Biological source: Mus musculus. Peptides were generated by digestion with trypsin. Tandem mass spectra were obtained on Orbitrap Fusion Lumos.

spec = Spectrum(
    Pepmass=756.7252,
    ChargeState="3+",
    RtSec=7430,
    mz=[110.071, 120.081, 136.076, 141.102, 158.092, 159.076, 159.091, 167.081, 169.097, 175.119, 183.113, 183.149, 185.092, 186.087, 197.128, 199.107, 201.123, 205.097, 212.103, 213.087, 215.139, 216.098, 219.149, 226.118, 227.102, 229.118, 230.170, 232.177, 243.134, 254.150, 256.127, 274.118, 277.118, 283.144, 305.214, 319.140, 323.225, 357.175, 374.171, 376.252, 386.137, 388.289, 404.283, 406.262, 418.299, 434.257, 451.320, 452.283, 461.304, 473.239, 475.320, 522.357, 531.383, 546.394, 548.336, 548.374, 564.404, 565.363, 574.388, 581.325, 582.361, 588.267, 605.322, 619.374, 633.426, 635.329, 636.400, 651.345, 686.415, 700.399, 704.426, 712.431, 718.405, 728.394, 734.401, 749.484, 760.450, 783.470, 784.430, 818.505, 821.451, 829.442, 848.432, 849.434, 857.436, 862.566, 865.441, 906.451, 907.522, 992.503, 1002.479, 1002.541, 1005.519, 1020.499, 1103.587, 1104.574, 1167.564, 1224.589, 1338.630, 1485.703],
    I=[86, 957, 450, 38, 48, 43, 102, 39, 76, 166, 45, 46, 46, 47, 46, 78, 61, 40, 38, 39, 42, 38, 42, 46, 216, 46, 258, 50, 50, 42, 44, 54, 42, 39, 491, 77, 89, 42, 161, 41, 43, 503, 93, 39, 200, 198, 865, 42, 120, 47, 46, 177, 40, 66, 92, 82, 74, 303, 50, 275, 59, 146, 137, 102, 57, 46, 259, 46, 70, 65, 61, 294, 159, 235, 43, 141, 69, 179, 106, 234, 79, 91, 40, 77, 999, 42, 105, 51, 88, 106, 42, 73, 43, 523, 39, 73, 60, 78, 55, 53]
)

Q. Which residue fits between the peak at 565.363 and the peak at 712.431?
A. gap=147.068; residue=phenylalanine (F); residue mass=147.068

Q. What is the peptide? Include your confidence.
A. [TMTpro]-EFFEYFGNFAFNK[TMTpro]
Match confidence: 0.99

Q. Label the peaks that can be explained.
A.
120.081 immonium F
136.076 immonium Y
205.097 int(FG)
277.118 int(FE)
305.214 intact tag
319.140 int(FGN)
406.262 a1+
434.257 b1+
451.320 y1+
548.336 y2-NH3+
565.363 y2+
581.325 b2+
700.399 a3+
712.431 y3+
728.394 b3+
783.470 y4+
829.442 a4+
857.436 b4+
992.503 a5+
1020.499 b5+
1167.564 b6+
1224.589 b7+
1338.630 b8+
1485.703 b9+

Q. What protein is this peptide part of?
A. Poly(A) RNA polymerase, mitochondrial (Mtpap, Q9D0D3), residues 446 to 458.

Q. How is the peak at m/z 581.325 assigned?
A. The ion b2+ accounts for m/z 581.325: the first 2 residues (EF), charge 1+.

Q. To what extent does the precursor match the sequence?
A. Compared with the calculated m/z (756.7256), the error amounts to -0.5 ppm.

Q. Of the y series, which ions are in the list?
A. y1, y2, y3 and y4.